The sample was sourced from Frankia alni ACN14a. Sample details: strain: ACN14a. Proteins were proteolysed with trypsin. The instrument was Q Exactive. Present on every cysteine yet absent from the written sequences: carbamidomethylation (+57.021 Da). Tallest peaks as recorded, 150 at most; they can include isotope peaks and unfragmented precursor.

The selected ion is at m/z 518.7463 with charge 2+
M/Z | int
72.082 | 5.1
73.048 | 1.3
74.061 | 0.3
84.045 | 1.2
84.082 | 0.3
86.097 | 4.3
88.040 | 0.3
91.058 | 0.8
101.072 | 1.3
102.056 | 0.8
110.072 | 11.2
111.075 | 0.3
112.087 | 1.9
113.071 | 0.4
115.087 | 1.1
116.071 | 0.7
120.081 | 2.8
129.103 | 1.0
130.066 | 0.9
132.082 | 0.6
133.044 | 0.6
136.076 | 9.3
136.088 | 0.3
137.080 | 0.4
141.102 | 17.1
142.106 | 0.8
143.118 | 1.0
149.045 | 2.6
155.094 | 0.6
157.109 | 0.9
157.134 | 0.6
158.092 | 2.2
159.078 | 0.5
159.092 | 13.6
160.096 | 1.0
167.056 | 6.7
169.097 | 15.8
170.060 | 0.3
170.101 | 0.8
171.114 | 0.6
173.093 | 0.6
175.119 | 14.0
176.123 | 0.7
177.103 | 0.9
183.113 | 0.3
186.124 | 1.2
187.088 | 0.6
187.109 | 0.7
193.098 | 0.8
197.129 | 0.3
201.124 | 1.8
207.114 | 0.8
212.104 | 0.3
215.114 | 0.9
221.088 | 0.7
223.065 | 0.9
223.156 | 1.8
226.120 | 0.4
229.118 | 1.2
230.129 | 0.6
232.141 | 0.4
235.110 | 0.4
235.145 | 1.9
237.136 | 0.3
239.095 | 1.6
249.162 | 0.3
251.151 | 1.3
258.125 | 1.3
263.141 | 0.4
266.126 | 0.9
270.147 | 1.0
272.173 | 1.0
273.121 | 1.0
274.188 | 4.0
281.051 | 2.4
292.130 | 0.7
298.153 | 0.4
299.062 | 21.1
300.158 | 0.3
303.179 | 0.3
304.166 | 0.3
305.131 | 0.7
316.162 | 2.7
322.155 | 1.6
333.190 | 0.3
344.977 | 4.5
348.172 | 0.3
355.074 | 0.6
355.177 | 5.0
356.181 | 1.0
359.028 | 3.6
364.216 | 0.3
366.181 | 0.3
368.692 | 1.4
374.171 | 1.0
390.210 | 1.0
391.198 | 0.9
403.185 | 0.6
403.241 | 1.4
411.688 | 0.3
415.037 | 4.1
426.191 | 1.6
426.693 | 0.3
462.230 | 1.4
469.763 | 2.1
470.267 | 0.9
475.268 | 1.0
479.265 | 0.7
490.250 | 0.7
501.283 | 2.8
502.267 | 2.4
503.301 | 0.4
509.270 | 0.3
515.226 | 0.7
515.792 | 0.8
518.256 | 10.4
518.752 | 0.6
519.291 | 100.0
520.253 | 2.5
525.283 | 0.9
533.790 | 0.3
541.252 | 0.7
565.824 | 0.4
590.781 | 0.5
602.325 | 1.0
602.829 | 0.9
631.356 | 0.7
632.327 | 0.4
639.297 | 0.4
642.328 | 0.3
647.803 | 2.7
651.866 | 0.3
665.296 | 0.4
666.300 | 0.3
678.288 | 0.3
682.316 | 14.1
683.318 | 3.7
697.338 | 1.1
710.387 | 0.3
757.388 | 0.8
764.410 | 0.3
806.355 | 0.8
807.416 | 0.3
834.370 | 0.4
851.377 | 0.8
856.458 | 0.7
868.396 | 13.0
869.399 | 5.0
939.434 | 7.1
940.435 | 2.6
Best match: PAWYGASER
P(correct): 99%
Other candidates: none
Formula: C47H65N13O14
Calculated mass: 1035.4774 Da
Matched intensity: 35%
Bond coverage: 6 of 8
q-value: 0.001
Protein: Nudix hydrolase domain-containing protein (FRAAL6310, Q0RC94)
Neutral mass: 1035.478 Da
Ions assigned:
imm E-H2O	84.045
imm E	102.056
imm R-NH3	112.087
imm Y	136.076
imm Y 13C	137.080
a2	141.102
a2 13C	142.106
y1-H2O	157.109
y1-NH3	158.092
int(AS)	159.078
imm W	159.092
imm W 13C	160.096
b2	169.097
b2 13C	170.101
y1	175.119
y1 13C	176.123
int(AW-CO)	230.129
int(AW)	258.125
int(YGA)	292.130
b3	355.177
b3 13C	356.181
y3-NH3	374.171
y3	391.198
y7-NH3++	426.191
y7-NH3++ 13C	426.693
y4	462.230
y6-NH3	665.296
y6	682.316
y6 13C	683.318
y7-NH3	851.377
y7	868.396
y7 13C	869.399
y8	939.434
y8 13C	940.435